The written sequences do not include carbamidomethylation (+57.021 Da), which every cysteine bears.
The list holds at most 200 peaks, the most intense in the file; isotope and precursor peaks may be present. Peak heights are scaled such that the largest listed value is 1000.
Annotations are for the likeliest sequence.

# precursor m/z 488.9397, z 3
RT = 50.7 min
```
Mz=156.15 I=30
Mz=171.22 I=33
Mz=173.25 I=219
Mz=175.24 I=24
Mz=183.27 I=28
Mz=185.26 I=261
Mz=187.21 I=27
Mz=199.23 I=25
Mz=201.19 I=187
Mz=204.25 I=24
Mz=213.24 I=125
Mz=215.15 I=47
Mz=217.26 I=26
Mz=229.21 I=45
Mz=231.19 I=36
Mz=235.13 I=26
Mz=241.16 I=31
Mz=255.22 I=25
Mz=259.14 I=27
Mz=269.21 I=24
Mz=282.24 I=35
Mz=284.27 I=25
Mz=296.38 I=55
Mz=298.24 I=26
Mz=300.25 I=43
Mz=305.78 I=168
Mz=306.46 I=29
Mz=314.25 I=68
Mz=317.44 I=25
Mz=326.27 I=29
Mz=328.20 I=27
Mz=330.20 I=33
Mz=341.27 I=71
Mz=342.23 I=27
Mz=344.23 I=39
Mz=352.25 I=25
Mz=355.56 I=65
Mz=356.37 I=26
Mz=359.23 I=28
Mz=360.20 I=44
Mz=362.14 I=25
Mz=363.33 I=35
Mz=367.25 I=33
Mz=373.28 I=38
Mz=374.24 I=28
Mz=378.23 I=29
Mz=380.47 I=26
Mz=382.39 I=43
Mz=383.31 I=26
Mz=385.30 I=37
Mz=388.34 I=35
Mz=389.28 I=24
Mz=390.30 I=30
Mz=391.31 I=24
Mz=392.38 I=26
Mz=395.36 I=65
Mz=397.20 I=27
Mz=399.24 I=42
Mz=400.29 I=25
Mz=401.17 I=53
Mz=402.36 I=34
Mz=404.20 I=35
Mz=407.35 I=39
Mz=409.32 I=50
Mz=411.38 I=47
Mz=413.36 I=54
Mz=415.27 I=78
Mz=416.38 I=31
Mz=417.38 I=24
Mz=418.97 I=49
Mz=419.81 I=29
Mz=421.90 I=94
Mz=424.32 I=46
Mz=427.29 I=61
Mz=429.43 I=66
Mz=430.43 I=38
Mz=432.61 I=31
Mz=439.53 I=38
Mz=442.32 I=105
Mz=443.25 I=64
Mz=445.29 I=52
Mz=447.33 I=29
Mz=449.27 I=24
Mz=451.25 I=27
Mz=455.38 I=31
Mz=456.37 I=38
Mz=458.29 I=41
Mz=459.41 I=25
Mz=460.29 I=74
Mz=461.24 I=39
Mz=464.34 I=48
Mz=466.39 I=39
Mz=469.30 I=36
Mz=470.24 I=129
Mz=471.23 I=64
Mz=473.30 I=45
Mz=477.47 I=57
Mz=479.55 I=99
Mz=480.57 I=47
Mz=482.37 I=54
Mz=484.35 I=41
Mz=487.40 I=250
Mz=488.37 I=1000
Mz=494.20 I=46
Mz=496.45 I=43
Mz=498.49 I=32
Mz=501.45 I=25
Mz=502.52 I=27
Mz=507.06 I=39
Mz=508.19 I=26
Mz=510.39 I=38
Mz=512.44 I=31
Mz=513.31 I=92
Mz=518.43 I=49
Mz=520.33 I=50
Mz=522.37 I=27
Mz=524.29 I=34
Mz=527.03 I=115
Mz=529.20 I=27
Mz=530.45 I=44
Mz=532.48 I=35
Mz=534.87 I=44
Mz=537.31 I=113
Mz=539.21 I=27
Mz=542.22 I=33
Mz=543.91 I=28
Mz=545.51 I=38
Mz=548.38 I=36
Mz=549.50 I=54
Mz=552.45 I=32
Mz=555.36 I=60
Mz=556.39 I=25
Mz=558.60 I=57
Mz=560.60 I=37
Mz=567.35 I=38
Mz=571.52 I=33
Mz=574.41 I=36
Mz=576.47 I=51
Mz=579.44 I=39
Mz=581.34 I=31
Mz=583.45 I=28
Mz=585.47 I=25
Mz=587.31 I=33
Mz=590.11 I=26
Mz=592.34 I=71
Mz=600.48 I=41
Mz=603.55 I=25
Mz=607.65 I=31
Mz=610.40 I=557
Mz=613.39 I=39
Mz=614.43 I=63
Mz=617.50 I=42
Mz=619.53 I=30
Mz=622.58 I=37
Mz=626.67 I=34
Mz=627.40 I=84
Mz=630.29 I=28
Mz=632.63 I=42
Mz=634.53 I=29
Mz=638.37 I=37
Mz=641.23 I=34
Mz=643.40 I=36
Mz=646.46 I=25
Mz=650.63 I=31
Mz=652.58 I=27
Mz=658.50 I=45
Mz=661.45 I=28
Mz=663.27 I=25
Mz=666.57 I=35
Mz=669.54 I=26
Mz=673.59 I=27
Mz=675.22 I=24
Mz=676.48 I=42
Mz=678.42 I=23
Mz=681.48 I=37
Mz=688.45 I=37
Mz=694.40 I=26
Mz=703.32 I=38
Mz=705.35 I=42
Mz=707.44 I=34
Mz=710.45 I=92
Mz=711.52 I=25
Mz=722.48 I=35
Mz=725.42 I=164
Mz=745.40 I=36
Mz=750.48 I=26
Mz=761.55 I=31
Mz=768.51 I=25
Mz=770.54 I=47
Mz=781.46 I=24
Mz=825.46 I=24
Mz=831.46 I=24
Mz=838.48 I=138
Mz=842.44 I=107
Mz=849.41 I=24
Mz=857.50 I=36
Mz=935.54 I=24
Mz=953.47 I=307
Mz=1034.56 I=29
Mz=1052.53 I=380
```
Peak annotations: 204.25 is y2 +GK | 341.27 is y3 +H | 442.32 is y4 +T | 513.31 is y5 +A | 610.40 is y6 +P | 305.78 is y6(2+) | 725.42 is y7 +D | 838.48 is y8 +L | 953.47 is y9 +D | 477.47 is y9(2+) | 1052.53 is y10 +V | 527.03 is y10(2+) | 576.47 is y11(2+) +V | 213.24 is b2 +LV | 314.25 is b3 +T | 413.36 is b4 +V | 627.40 is b6 +VD | 424.32 is y4-18 | 592.34 is y6-18 | 395.36 is b4-18 | 185.26 is a2
Ranking:
* LVTVVDLDPATHGK (99%)
Modified residues: none
Formula: C65H109N17O21
Calculated monoisotopic mass: 1463.7984 Da
Mass error: -0.8 ppm
Explained intensity: 27%
Cleavages seen: 11 of 13
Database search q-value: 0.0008
Protein: Complement C3 (C3, A0ABM5FQH8)
Residues the ladder does not order: L1-V2, G13-K14

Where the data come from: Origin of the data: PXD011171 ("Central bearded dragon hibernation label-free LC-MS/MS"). Sampled organism(s): Pogona vitticeps. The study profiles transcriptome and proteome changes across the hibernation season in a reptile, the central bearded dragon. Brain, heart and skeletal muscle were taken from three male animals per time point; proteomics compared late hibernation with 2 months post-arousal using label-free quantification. Digestion protease: trypsin. The data come from Orbitrap Fusion Lumos. Low-resolution MS/MS; allow 0.5 m/z on fragment masses.